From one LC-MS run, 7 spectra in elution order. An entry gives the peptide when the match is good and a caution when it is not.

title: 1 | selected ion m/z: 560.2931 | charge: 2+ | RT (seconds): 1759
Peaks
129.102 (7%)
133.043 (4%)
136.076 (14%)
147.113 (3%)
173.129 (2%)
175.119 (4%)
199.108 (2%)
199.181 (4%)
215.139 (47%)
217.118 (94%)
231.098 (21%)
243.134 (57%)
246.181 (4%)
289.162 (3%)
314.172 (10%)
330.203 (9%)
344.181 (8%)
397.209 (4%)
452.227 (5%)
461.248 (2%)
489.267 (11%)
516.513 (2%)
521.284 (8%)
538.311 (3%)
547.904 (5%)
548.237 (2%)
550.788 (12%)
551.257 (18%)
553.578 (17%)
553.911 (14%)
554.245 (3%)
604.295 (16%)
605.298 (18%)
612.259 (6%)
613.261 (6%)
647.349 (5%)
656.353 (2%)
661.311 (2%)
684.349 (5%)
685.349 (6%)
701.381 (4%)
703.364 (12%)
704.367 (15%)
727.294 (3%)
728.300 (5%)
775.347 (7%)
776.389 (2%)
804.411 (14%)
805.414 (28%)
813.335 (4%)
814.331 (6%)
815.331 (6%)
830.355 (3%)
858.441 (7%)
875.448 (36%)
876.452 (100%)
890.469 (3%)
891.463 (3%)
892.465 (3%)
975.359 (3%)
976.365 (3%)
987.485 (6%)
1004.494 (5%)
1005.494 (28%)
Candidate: IEATVDGGEVK selected as M+2 [0.99]
Mods: none
Theoretical neutral mass: 1116.5663 Da
Matched intensity: 54%
Interpreted peaks:
- 147.11: y1
- 246.18: y2
- 489.27: y5
- 604.30: y6
- 703.36: y7
- 804.41: y8
- 875.45: y9
- 1004.49: y10
- 243.13: b2
- 314.17: b3
- 129.10: y1-H2O
- 685.35: y7-H2O
- 397.21: b4-H2O
- 215.14: a2
- 605.30: y6+i
- 704.37: y7+i
- 805.41: y8+i
- 876.45: y9+i
- 1005.49: y10+i

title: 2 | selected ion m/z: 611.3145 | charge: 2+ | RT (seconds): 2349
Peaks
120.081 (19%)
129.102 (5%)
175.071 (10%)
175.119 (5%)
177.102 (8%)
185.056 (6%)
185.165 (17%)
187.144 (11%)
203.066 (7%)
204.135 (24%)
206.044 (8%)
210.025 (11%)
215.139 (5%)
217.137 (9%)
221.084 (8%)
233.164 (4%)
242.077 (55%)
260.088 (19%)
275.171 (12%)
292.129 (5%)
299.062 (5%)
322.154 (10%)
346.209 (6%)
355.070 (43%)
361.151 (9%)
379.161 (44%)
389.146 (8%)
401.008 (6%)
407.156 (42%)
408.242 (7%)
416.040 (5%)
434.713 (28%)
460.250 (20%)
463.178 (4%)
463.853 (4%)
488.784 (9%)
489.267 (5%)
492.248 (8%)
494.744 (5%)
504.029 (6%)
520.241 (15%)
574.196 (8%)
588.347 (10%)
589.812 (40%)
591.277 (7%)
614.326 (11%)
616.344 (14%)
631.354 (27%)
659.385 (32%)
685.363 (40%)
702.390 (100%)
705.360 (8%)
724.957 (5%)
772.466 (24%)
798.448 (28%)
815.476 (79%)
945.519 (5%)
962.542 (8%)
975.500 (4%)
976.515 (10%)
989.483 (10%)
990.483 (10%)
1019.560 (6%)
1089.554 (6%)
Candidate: DSGFIAK(+43.01)NAAGK [0.90]
Mods: carbamylation on K7
Theoretical neutral mass: 1220.6150 Da
Matched intensity: 60%
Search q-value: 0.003
Interpreted peaks:
- 204.14: y2
- 275.17: y3
- 346.21: y4
- 460.25: y5
- 631.35: y6
- 702.39: y7
- 815.48: y8
- 408.24: y8²⁺
- 962.54: y9
- 1019.56: y10
- 203.07: b2
- 260.09: b3
- 407.16: b4
- 520.24: b5
- 591.28: b6
- 129.10: y1-H2O
- 614.33: y6-NH3
- 685.36: y7-NH3
- 798.45: y8-NH3
- 945.52: y9-NH3
- 185.06: b2-H2O
- 242.08: b3-H2O
- 389.15: b4-H2O
- 175.07: a2
- 379.16: a4
- 492.25: a5
- 292.13: internal SGF
- 120.08: immonium F

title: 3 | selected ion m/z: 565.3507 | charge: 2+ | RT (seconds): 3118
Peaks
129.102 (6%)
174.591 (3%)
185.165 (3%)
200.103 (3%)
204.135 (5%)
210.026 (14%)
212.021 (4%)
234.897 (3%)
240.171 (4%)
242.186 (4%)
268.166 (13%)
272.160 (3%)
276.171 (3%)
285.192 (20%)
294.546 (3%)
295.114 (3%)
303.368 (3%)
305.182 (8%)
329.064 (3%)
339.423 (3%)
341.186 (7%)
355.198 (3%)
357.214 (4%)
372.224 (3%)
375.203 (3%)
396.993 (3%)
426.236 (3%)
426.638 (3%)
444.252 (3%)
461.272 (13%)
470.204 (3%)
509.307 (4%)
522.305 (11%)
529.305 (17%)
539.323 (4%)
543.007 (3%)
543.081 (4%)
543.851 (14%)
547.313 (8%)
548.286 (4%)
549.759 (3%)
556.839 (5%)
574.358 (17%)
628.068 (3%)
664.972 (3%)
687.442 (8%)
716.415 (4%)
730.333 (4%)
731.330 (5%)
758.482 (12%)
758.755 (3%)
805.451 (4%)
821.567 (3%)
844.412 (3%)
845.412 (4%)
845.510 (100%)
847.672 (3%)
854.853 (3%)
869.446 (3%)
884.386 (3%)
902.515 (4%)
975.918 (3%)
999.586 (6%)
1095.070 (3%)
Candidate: LK(+43.01)SALIGVTGK [0.90]
Mods: carbamylation on K2
Theoretical neutral mass: 1128.6867 Da
Matched intensity: 52%
Interpreted peaks:
- 204.14: y2
- 305.18: y3
- 461.27: y5
- 574.36: y6
- 687.44: y7
- 758.48: y8
- 845.51: y9
- 285.19: b2
- 372.22: b3
- 129.10: y1-H2O
- 999.59: y10-NH3
- 268.17: b2-NH3
- 355.20: b3-NH3
- 426.24: b4-NH3
- 539.32: b5-NH3
- 556.84: prec-NH3²⁺
- 272.16: internal SAL

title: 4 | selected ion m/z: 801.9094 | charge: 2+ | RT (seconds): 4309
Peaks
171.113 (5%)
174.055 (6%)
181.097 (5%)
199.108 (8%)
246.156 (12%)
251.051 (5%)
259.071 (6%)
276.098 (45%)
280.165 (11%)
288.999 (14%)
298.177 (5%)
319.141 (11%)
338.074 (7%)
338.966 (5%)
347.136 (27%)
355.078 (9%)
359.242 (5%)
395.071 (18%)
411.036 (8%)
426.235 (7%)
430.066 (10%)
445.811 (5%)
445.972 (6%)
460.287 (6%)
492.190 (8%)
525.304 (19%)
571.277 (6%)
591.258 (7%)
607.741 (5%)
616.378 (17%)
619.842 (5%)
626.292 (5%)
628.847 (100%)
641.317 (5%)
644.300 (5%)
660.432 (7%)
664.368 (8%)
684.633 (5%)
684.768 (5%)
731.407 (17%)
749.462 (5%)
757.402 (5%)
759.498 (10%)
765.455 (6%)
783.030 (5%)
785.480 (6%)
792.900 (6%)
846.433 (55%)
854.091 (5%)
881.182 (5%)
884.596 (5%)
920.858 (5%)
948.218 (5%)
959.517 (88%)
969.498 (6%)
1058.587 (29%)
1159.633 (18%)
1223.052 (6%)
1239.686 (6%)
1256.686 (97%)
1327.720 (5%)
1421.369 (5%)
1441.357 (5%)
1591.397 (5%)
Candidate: W(+31.99)GAPTVIDDGVTIAR [0.90]
Mods: dioxidation on W1
Theoretical neutral mass: 1601.8049 Da
Matched intensity: 70%
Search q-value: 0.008
Interpreted peaks:
- 246.16: y2
- 359.24: y3
- 460.29: y4
- 616.38: y6
- 731.41: y7
- 846.43: y8
- 959.52: y9
- 1058.59: y10
- 1159.63: y11
- 1256.69: y12
- 628.85: y12²⁺
- 1327.72: y13
- 664.37: y13²⁺
- 276.10: b2
- 347.14: b3
- 644.30: b6
- 619.84: y12-H2O²⁺
- 626.29: b6-H2O
- 319.14: a3
- 792.90: prec-H2O²⁺
- 171.11: internal PT-CO
- 181.10: internal PT-H2O
- 199.11: internal PT
- 280.17: internal PTV-H2O
- 298.18: internal PTV
- 641.32: internal PTVIDD

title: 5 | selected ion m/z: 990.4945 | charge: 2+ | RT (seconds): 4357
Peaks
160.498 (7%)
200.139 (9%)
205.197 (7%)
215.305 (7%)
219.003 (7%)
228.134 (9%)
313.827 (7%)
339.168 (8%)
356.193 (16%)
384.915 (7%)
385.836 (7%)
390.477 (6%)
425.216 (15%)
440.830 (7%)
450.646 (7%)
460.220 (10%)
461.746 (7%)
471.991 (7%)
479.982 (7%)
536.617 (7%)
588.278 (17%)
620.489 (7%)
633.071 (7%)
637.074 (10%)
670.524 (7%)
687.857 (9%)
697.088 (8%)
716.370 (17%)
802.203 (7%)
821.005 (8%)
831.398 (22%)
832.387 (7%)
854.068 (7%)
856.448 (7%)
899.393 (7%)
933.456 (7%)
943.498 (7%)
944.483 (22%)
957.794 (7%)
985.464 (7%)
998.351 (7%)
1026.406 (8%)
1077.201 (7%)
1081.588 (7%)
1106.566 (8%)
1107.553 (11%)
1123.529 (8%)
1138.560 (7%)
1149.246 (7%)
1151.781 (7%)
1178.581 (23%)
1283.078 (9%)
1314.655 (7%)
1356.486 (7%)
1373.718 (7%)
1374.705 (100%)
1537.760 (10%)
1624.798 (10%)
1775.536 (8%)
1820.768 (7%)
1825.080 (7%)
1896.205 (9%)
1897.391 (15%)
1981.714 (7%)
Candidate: NLQSYPVAYLN(+0.98)GENAVAR [0.99]
Mods: deamidation on N11
Theoretical neutral mass: 1978.9749 Da
Matched intensity: 45%
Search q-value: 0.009
Interpreted peaks:
- 716.37: y7
- 831.40: y8
- 944.48: y9
- 1107.55: y10
- 1178.58: y11
- 1374.71: y13
- 687.86: y13²⁺
- 1537.76: y14
- 1624.80: y15
- 228.13: b2
- 356.19: b3
- 339.17: b3-NH3
- 425.22: b4-H2O
- 588.28: b5-H2O
- 200.14: a2

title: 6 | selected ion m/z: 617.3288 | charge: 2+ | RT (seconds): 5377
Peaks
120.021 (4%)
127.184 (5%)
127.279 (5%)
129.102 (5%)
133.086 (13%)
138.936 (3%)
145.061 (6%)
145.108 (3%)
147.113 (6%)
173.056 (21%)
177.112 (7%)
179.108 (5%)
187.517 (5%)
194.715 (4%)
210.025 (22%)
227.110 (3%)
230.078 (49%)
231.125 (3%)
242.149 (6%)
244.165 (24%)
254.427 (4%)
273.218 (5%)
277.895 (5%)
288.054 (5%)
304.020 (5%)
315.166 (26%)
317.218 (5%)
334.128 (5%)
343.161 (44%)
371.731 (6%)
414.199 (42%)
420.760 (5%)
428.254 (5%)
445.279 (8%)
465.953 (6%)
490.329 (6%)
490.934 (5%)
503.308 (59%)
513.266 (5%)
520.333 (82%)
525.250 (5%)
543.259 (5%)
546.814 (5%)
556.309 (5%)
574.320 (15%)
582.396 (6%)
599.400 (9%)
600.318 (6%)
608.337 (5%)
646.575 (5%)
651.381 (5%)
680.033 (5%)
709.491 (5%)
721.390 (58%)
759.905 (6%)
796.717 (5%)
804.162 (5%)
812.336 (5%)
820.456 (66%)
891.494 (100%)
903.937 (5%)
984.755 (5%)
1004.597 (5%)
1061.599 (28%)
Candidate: (+43.01)-EGLAVFEQGLK [0.90]
Mods: carbamylation on the N-terminus
Theoretical neutral mass: 1232.6401 Da
Matched intensity: 56%
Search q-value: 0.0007
Interpreted peaks:
- 147.11: y1
- 317.22: y3
- 445.28: y4
- 574.32: y5
- 721.39: y6
- 820.46: y7
- 891.49: y8
- 1061.60: y10
- 173.06: b1
- 230.08: b2
- 343.16: b3
- 414.20: b4
- 513.27: b5
- 129.10: y1-H2O
- 428.25: y4-NH3
- 556.31: y5-H2O
- 145.06: a1
- 315.17: a3
- 242.15: internal GLA

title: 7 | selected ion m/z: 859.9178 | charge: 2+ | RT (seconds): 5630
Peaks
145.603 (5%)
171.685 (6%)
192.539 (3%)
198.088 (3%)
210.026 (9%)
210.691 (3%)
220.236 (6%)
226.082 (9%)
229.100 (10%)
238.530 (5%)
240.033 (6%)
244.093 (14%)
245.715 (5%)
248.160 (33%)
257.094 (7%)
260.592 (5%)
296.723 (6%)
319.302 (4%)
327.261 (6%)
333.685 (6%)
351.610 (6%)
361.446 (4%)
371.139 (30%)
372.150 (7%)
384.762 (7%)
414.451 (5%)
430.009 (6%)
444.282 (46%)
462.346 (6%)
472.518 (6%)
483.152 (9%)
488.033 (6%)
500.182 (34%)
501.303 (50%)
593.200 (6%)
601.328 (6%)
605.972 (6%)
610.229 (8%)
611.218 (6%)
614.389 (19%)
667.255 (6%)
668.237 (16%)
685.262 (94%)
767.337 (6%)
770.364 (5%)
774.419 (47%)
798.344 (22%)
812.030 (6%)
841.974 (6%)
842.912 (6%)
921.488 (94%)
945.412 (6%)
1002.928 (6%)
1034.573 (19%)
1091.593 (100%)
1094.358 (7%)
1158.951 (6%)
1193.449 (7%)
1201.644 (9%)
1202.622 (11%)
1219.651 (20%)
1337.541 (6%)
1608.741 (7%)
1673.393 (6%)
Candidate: C(+39.99)LNEQGLFC(+57.02)LGPVTK [0.75] / another sequence or form [0.25]
Interpreted peaks:
- 248.16: y2
- 444.28: y4
- 501.30: y5
- 614.39: y6
- 774.42: y7
- 921.49: y8
- 1034.57: y9
- 1091.59: y10
- 1219.65: y11
- 257.09: b2
- 371.14: b3
- 500.18: b4
- 685.26: b6
- 798.34: b7
- 945.41: b8
- 1201.64: y11-H2O
- 1202.62: y11-NH3
- 601.33: y11-H2O²⁺
- 483.15: b4-NH3
- 610.23: b5-H2O
- 611.22: b5-NH3
- 667.26: b6-H2O
- 668.24: b6-NH3
- 229.10: a2
- 226.08: internal NE-H2O
- 244.09: internal NE
- 372.15: internal NEQ

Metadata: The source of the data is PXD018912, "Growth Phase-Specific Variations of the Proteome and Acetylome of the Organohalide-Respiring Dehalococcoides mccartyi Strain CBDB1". Organism: Dehalococcoides mccartyi CBDB1. The study examines how the proteome and the lysine acetylome of the organohalide-respiring bacterium Dehalococcoides mccartyi strain CBDB1 change across growth phases when it grows on 1,2,3-trichlorobenzene. Triplicate cultures were harvested in exponential and stationary phase. A second experiment also covered the inoculum and a control culture without electron acceptor, alongside transcript quantification of reductive dehalogenase genes. Peptides were generated by digestion with trypsin.